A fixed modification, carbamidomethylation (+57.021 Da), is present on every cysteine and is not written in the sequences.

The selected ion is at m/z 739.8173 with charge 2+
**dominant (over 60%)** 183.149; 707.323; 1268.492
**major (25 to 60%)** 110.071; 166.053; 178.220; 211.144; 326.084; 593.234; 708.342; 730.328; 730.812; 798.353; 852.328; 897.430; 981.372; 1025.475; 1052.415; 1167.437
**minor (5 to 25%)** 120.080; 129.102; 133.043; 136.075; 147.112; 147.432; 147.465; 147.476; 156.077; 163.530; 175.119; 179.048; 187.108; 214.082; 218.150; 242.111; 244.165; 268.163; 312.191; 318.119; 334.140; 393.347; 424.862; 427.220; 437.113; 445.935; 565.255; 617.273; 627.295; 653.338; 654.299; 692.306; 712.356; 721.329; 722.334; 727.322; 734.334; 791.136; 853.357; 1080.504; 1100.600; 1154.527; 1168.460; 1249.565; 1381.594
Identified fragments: y1 (175.12), y4 (593.23), y5 (692.31), y6 (852.33), y7 (981.37), y8 (1052.42), y9 (1167.44), y10 (1268.49), y11 (1381.59), b2 (211.14), b3 (312.19), b4 (427.22), b6 (627.30), a2 (183.15), precursor-H2O++ (730.81), immonium C(cam) (133.04), y9 13C (1168.46)
Likeliest peptide: PLTDAECVECER, very high, 99%
Mods: only the fixed ones
Chemical formula: C58H95N17O24S2
Precursor error: +1.6 ppm
Matched intensity: 44%
Precursor neutral mass: 1477.620 Da
Peptide ends: one end was not made by the enzyme

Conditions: Conditions of this sample: run type: standard; material: synthetic tryptic peptide pool. Run on Orbitrap Fusion ETD, fragmented with HCD. Sample: chemically synthesised peptides.